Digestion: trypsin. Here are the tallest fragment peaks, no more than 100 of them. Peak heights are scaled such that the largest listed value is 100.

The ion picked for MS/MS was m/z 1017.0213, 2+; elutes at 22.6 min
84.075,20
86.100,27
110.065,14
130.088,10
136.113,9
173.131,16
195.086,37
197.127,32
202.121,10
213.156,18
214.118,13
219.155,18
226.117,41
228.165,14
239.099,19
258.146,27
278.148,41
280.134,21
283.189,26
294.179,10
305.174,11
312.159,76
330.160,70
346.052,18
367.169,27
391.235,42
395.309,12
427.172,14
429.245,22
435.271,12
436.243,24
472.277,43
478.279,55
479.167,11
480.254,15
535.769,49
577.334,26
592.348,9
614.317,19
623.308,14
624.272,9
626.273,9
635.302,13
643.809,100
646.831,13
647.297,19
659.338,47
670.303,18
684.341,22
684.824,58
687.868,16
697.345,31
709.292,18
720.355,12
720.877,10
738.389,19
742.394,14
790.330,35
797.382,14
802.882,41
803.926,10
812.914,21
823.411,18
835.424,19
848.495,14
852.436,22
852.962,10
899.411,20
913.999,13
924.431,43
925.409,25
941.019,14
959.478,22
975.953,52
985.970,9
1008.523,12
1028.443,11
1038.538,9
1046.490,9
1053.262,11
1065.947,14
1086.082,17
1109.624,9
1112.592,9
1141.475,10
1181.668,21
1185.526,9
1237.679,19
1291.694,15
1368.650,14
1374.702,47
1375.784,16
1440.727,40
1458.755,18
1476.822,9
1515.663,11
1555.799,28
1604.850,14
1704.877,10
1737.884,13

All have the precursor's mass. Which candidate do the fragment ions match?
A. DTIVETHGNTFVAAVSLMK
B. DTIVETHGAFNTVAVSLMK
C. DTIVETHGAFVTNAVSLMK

B. Looking at matched b and y ions, we get 16 for A, 21 for B and 18 for C.

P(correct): 99%
Ion assignments: y2 = 278.148 | y3 = 391.235 | y4 = 478.279 | y5 = 577.334 | y8 = 848.495 | y10 = 1109.624 | y12 = 1237.679 | y13 = 1374.702 | y13²⁺ = 687.868 | y14²⁺ = 738.389 | y15 = 1604.850 | y15²⁺ = 802.882 | y16²⁺ = 852.436 | y18²⁺ = 959.478 | b3 = 330.160 | b4 = 429.245 | b6 = 659.338 | b9 = 924.431 | b11 = 1185.526 | b12²⁺ = 643.809 | b15 = 1555.799 | y1-NH3 = 130.088 | y14-NH3 = 1458.755 | b3-H2O = 312.159 | b8-H2O = 835.424 | b12-NH3²⁺ = 635.302 | b13-NH3 = 1368.650 | b13-H2O²⁺ = 684.341 | b13-NH3²⁺ = 684.824 | b14-NH3²⁺ = 720.355 | b16-H2O²⁺ = 812.914 | b17-H2O = 1737.884 | prec-NH3²⁺ = 1008.523 | int(HG) = 195.086 | int(IV) = 213.156 | int(AVS) = 258.146 | int(THGA) = 367.169